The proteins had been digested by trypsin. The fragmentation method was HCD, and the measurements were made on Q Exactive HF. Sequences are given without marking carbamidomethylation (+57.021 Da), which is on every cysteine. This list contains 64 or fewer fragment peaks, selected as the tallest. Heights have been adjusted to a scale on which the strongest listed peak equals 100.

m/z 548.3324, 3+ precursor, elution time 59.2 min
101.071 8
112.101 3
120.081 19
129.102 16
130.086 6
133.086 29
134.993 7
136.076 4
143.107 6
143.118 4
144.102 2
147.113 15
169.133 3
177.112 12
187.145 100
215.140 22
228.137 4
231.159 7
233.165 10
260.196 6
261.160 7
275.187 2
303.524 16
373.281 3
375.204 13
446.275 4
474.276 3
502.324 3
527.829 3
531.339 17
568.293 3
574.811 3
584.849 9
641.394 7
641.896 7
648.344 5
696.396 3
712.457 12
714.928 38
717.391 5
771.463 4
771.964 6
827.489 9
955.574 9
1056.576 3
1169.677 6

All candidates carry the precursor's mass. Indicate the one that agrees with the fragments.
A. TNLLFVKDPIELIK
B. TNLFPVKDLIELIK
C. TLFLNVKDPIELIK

C, which is TLFLNVKDPIELIK. The b and y ion matches total 10 for A, 6 for B and 14 for C.

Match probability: 99%
Peak assignments: 187.15: y3^2, 714.93: y12^2, 215.14: b2, 120.08: immonium F, 129.10: y1-H2O, 147.11: y1, 375.20: int(FLN), 712.46: y6, 233.17: int(LF-CO), 584.85: y10^2, 955.57: y8, 827.49: y7, 261.16: int(LF), 641.90: y11^2 iso1, 641.39: y11^2, 771.96: y13^2 iso1, 260.20: y2, 130.09: y1-NH3, 228.14: int(LN), 771.46: y13^2, 373.28: y3, 527.83: y9^2, 502.32: y4